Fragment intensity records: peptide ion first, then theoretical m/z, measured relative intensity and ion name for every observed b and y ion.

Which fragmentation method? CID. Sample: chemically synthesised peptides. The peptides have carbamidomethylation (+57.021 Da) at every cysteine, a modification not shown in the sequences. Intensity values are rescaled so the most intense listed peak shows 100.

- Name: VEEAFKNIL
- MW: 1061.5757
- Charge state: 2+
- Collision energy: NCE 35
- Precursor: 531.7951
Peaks
1) 466.25 100 (b8++)
2) 834.47 90 (y7)
3) 931.49 85 (b8)
4) 818.40 67 (b7)
5) 229.12 42 (b2)
6) 705.43 35 (y6)
7) 634.39 32 (y5)
8) 487.32 31 (y4)
9) 429.20 30 (b4)
10) 576.27 20 (b5)
11) 358.16 19 (b3)
12) 704.36 19 (b6)
13) 409.71 13 (b7++)
14) 482.26 11 (y8++)
15) 245.19 10 (y2)
16) 417.74 7 (y7++)
17) 359.23 6 (y3)
18) 963.51 4 (y8)
19) 244.17 1 (y4++)
END

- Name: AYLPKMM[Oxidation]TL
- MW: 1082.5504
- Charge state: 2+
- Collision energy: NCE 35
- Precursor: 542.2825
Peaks
1) 736.37 100 (y6)
2) 425.23 49 (y7++)
3) 235.11 35 (b2)
4) 348.19 31 (b3)
5) 476.74 21 (b8++)
6) 849.46 16 (y7)
7) 368.69 6 (y6++)
8) 851.42 5 (b7)
9) 952.46 5 (b8)
10) 233.15 3 (y2)
11) 506.76 2 (y8++)
12) 511.23 2 (y4)
13) 426.21 1 (b7++)
14) 445.24 1 (b4)
15) 639.32 1 (y5)
END

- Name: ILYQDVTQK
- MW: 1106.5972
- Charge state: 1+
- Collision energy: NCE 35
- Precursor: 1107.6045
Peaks
1) 881.44 100 (y7)
2) 475.29 49 (y4)
3) 590.31 46 (y5)
4) 376.22 36 (y3)
5) 633.32 31 (b5)
6) 732.39 31 (b6)
7) 718.37 28 (y6)
8) 961.50 25 (b8)
9) 833.44 21 (b7)
10) 390.24 15 (b3)
11) 994.52 12 (y8)
12) 518.30 11 (b4)
END

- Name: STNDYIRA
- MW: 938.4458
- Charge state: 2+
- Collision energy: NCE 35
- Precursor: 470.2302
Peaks
1) 751.37 100 (y6)
2) 359.24 41 (y3)
3) 425.71 40 (b7++)
4) 189.09 36 (b2)
5) 522.30 36 (y4)
6) 246.16 35 (y2)
7) 637.33 35 (y5)
8) 426.71 32 (y7++)
9) 376.19 29 (y6++)
10) 418.16 27 (b4)
11) 581.22 13 (b5)
12) 694.30 13 (b6)
13) 303.13 8 (b3)
14) 261.66 1 (y4++)
15) 319.17 1 (y5++)
16) 852.42 1 (y7)
END

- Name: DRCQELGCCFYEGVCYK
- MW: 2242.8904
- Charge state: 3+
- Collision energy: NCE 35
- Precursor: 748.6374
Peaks
1) 887.85 100 (b14++)
2) 626.30 72 (y5)
3) 809.81 72 (b12++)
4) 721.78 65 (y11++)
5) 470.21 62 (y3)
6) 918.40 59 (y7)
7) 663.75 44 (b10++)
8) 802.35 38 (b6)
9) 755.34 37 (y6)
10) 1049.40 32 (b16++)
11) 613.25 27 (y9++)
12) 689.27 27 (b5)
13) 1065.47 24 (y8)
14) 838.32 21 (b13++)
15) 569.28 20 (y4)
16) 693.27 20 (y10++)
17) 590.22 18 (b9++)
18) 778.32 18 (y12++)
19) 510.21 17 (b8++)
20) 967.87 17 (b15++)
21) 1225.50 17 (y9)
22) 859.37 15 (b7)
23) 1019.40 13 (b8)
24) 560.22 11 (b4)
25) 842.84 11 (y13++)
26) 310.18 8 (y2)
27) 533.24 8 (y8++)
28) 1179.43 8 (b9)
29) 430.19 7 (b7++)
30) 459.70 7 (y7++)
31) 401.68 6 (b6++)
32) 906.87 6 (y14++)
33) 1442.55 6 (y11)
34) 272.14 4 (b2)
35) 986.89 4 (y15++)
36) 313.65 3 (y5++)
37) 345.14 3 (b5++)
38) 432.17 3 (b3)
39) 1064.94 3 (y16++)
40) 1326.50 3 (b10)
41) 285.14 1 (y4++)
42) 378.17 1 (y6++)
END

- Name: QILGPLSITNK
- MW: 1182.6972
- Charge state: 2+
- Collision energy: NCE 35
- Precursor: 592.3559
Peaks
1) 471.78 100 (y9++)
2) 829.48 76 (y8)
3) 942.56 64 (y9)
4) 562.32 55 (y5)
5) 772.46 50 (y7)
6) 475.29 29 (y4)
7) 338.21 28 (y6++)
8) 386.73 27 (y7++)
9) 415.24 24 (y8++)
10) 362.20 21 (y3)
11) 242.15 18 (b2)
12) 355.23 11 (b3)
13) 1037.60 11 (b10)
14) 261.16 7 (y2)
15) 675.40 6 (y6)
16) 412.26 5 (b4)
17) 528.33 5 (y10++)
18) 1055.65 5 (y10)
19) 709.42 4 (b7)
20) 622.39 3 (b6)
21) 822.51 2 (b8)
22) 923.56 2 (b9)
END

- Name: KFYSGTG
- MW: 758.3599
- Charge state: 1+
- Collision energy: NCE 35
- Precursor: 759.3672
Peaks
1) 684.34 100 (b6)
2) 526.27 52 (b4)
3) 583.29 46 (b5)
4) 439.23 39 (b3)
5) 631.27 30 (y6)
6) 484.20 29 (y5)
7) 276.17 7 (b2)
8) 321.14 6 (y4)
END

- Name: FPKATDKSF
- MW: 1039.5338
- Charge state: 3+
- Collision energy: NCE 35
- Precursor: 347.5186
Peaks
1) 447.24 100 (y8++)
2) 438.23 13 (b8++)
3) 398.71 6 (y7++)
4) 496.24 3 (y4)
5) 668.33 3 (y6)
6) 166.09 2 (y1)
7) 273.16 2 (b5++)
8) 299.15 2 (y5++)
9) 330.67 2 (b6++)
10) 394.72 2 (b7++)
11) 381.21 1 (y3)
END

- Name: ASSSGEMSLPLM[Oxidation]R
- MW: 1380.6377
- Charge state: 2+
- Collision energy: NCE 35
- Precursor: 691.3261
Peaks
1) 532.29 100 (y4)
2) 850.36 30 (b9)
3) 732.41 23 (y6)
4) 645.38 16 (y5)
5) 863.45 15 (y7)
6) 650.24 7 (b7)
7) 612.29 6 (y11++)
8) 1049.51 5 (y9)
9) 737.28 4 (b8)
10) 992.49 4 (y8)
11) 519.20 3 (b6)
12) 568.78 3 (y10++)
13) 1207.53 3 (b12)
14) 1136.54 2 (y10)
15) 655.81 1 (y12++)
END

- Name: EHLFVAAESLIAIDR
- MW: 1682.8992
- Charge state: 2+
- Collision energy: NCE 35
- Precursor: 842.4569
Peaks
1) 1058.58 100 (y10)
2) 987.55 53 (y9)
3) 1157.65 44 (y11)
4) 1304.72 41 (y12)
5) 787.47 33 (y7)
6) 474.27 30 (y4)
7) 626.33 30 (b5)
8) 916.51 27 (y8)
9) 697.37 25 (b6)
10) 1417.80 23 (y13)
11) 380.19 22 (b3)
12) 1210.65 20 (b11)
13) 587.35 18 (y5)
14) 768.40 18 (b7)
15) 897.45 17 (b8)
16) 700.44 13 (y6)
17) 777.94 13 (y14++)
18) 527.26 11 (b4)
19) 1394.77 9 (b13)
20) 697.89 8 (b13++)
21) 1281.68 8 (b12)
22) 267.11 7 (b2)
23) 290.15 7 (y2)
24) 403.23 7 (y3)
25) 984.48 7 (b9)
26) 1097.56 7 (b10)
27) 1509.79 5 (b14)
28) 709.41 4 (y13++)
29) 755.40 3 (b14++)
30) 652.86 2 (y12++)
31) 494.28 1 (y9++)
32) 529.80 1 (y10++)
33) 641.35 1 (b12++)
END

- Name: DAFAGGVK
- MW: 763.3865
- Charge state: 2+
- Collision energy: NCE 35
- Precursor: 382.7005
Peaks
1) 578.33 100 (y6)
2) 431.26 42 (y5)
3) 187.07 36 (b2)
4) 360.22 19 (y4)
5) 334.14 17 (b3)
6) 289.67 15 (y6++)
7) 405.18 6 (b4)
8) 147.11 4 (y1)
9) 325.19 3 (y7++)
10) 618.29 3 (b7)
11) 303.20 2 (y3)
12) 246.18 1 (y2)
END

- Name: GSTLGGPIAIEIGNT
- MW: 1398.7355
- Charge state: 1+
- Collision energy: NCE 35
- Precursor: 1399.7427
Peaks
1) 1109.62 100 (b12)
2) 1280.68 82 (b14)
3) 867.49 63 (b10)
4) 996.54 50 (b11)
5) 1041.56 31 (y11)
6) 1166.64 31 (b13)
7) 927.51 28 (y9)
8) 984.54 24 (y10)
9) 754.41 16 (b9)
10) 1154.64 13 (y12)
11) 683.37 9 (b8)
12) 1255.69 8 (y13)
13) 646.34 6 (y6)
14) 717.38 6 (y7)
15) 533.26 2 (y5)
16) 830.46 2 (y8)
17) 1342.72 2 (y14)
END

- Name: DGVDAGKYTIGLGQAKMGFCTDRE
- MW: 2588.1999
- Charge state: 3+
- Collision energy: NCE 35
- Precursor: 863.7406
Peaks
1) 973.96 100 (y17++)
2) 1066.52 85 (y19++)
3) 1015.40 69 (y8)
4) 1159.55 61 (y21++)
5) 884.36 58 (y7)
6) 1143.49 48 (y9)
7) 1102.04 45 (y20++)
8) 785.36 40 (y14++)
9) 806.37 37 (b8)
10) 892.43 35 (y16++)
11) 1038.01 26 (y18++)
12) 827.34 24 (y6)
13) 841.90 24 (y15++)
14) 680.27 16 (y5)
15) 787.91 16 (b16++)
16) 304.16 15 (y2)
17) 1020.50 15 (b10)
18) 1077.52 13 (b11)
19) 1214.53 13 (y10)
20) 572.25 11 (y9++)
21) 607.77 11 (y10++)
22) 700.31 11 (y12++)
23) 853.43 10 (b17++)
24) 643.30 8 (b7)
25) 756.85 8 (y13++)
26) 1190.61 8 (b12)
27) 387.15 6 (b4)
28) 458.19 6 (b5)
29) 1399.61 6 (y12)
30) 1446.72 6 (b15)
31) 515.21 5 (b6)
32) 520.24 5 (y4)
33) 723.86 5 (b15++)
34) 907.42 5 (b9)
35) 272.12 3 (b3)
36) 419.19 3 (y3)
37) 508.20 3 (y8++)
38) 624.32 3 (b13++)
39) 671.80 3 (y11++)
40) 955.48 3 (b19++)
41) 1035.49 3 (b20++)
42) 1086.02 3 (b21++)
43) 1221.58 3 (b23++)
44) 1247.63 3 (b13)
45) 1375.69 3 (b14)
46) 1569.71 3 (y14)
47) 881.94 2 (b18++)
48) 1342.59 2 (y11)
END